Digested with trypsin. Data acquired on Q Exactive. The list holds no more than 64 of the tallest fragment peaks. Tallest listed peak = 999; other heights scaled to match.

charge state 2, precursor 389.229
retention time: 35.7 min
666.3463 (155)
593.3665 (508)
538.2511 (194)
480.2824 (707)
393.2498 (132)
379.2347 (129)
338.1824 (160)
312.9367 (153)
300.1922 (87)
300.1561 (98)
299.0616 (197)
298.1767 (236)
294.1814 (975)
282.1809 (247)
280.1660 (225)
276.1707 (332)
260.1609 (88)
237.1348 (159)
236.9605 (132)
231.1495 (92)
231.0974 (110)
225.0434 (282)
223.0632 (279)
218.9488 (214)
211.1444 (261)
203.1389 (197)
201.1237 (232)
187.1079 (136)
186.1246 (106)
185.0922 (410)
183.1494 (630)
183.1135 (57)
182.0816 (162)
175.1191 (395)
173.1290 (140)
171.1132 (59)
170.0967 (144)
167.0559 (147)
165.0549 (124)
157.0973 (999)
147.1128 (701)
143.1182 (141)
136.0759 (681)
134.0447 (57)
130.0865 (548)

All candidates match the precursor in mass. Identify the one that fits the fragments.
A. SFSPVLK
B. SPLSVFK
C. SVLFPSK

The peptide is SPLSVFK (B). Tally of matched b and y ions: 1 for A, 7 for B and 3 for C.

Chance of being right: 99%
Identified fragments: 147.1128 y1, 294.1814 y2, 393.2498 y3, 480.2824 y4, 593.3665 y5, 185.0922 b2, 298.1767 b3, 130.0865 y1-NH3, 276.1707 y2-H2O, 280.1660 b3-H2O, 157.0973 a2, 173.1290 int LS-CO, 183.1135 int LS-H2O, 183.1494 int PL-CO, 187.1079 int SV, 201.1237 int LS, 211.1444 int PL, 282.1809 int LSV-H2O, 300.1922 int LSV